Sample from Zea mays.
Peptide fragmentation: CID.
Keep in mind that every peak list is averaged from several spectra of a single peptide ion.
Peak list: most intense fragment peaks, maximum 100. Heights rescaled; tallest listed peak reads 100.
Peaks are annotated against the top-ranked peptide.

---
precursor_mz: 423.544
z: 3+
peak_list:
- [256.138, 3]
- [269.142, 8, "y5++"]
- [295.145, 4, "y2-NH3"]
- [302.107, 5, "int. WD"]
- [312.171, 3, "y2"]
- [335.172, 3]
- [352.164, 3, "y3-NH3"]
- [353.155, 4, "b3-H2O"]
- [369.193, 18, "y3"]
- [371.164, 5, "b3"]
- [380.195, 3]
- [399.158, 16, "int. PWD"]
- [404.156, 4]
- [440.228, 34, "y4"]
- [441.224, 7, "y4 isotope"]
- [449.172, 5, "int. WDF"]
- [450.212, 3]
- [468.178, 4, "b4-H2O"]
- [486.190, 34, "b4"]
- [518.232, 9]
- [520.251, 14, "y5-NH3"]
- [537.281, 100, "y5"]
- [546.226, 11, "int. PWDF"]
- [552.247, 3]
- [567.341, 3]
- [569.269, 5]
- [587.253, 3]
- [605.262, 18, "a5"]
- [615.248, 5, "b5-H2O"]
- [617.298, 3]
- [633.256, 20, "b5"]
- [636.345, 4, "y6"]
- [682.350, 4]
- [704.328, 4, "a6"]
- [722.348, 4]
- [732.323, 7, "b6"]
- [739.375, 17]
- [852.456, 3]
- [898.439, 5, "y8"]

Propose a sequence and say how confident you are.
SPWDFVPAGHR
Assignment confidence: 0.98
Other contenders: none in contention

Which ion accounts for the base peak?
m/z 537.281 represents y5, namely the last 5 residues (PAGHR), charge 1+.